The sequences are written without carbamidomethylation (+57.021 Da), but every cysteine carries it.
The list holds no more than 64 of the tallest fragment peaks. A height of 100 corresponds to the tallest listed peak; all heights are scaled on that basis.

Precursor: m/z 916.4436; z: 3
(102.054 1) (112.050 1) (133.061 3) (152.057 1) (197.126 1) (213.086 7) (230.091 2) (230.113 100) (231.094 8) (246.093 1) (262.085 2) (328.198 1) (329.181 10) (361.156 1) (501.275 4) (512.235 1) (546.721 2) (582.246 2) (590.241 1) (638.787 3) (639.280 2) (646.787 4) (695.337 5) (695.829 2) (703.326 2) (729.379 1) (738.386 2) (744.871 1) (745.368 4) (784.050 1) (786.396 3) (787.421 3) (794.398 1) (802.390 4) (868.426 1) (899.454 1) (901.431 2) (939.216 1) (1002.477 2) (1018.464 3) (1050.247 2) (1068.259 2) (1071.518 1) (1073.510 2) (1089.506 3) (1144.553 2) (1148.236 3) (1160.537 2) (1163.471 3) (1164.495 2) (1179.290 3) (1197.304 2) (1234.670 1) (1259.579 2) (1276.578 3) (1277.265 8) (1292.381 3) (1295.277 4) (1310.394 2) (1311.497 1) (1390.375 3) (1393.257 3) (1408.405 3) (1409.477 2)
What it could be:
- NM[Oxidation]VTGAAQMDGAIIVVAATDGPM[Oxidation]PQTR (medium)
- NMVTGAAQM[Oxidation]DGAIIVVAATDGPM[Oxidation]PQTR (very low)
Observed mass: 2746.309 Da
Peak identities under the best match: 501.275: y4, 802.390: y7, 745.368: y6, 1163.471: b12, 1089.506: y10, 1276.578: b13, 1018.464: y9, 1160.537: y11, 738.386: y7-CH4SO, 262.085: b2, 361.156: b3

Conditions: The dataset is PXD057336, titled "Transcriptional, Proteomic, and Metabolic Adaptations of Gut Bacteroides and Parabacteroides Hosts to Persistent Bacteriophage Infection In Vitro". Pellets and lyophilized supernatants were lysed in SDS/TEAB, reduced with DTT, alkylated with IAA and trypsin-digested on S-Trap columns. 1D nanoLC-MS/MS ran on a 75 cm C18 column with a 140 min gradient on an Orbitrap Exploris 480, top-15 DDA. Protease used: trypsin. Instrument = Orbitrap Exploris 480; fragmentation = HCD.